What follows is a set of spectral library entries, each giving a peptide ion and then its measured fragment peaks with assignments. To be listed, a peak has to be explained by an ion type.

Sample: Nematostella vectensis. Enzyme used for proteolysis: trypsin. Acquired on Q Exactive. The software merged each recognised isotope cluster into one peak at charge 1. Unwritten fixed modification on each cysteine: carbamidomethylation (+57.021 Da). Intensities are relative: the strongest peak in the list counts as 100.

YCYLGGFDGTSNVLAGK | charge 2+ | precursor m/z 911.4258
mz 129.102 abund 9 y1-H2O
mz 136.076 abund 79 Imm-Y
mz 147.113 abund 5 y1
mz 204.134 abund 18 y2
mz 249.159 abund 8 internal YL-CO
mz 275.171 abund 26 y3
mz 277.155 abund 6 internal YL
mz 296.106 abund 17 a2
mz 324.101 abund 100 b2
mz 388.255 abund 28 y4
mz 437.186 abund 10 internal CYL
mz 487.164 abund 47 b3
mz 487.320 abund 6 y5
mz 688.401 abund 11 y7
mz 846.468 abund 24 y9
mz 961.491 abund 21 y10
mz 1108.569 abund 6 y11
mz 1165.586 abund 27 y12
mz 1204.600 abund 6 y13-H2O
mz 1222.605 abund 83 y13
mz 1335.689 abund 29 y14
mz 1498.755 abund 23 y15
How sure: very strong, 99%

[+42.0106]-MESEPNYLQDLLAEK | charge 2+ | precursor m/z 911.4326
mz 129.102 abund 19 y1-H2O
mz 130.086 abund 5 y1-NH3
mz 136.076 abund 13 Imm-Y
mz 146.063 abund 7 a1
mz 147.113 abund 7 y1
mz 174.058 abund 20 b1
mz 199.071 abund 28 internal ES-H2O
mz 212.103 abund 15 internal PN
mz 217.082 abund 5 internal ES
mz 242.150 abund 6 internal LQ
mz 258.146 abund 4 y2-H2O
mz 276.156 abund 5 y2
mz 303.101 abund 21 b2
mz 347.195 abund 8 y3
mz 372.122 abund 22 b3-H2O
mz 375.165 abund 11 internal PNY
mz 390.134 abund 8 b3
mz 460.274 abund 6 y4
mz 488.250 abund 6 internal PNYL
mz 501.168 abund 7 b4-H2O
mz 573.359 abund 6 y5
mz 688.385 abund 6 y6
mz 731.335 abund 5 internal PNYLQD
mz 816.441 abund 9 y7
mz 929.531 abund 13 y8
mz 1092.592 abund 8 y9
mz 1303.689 abund 100 y11
How sure: very strong, 99%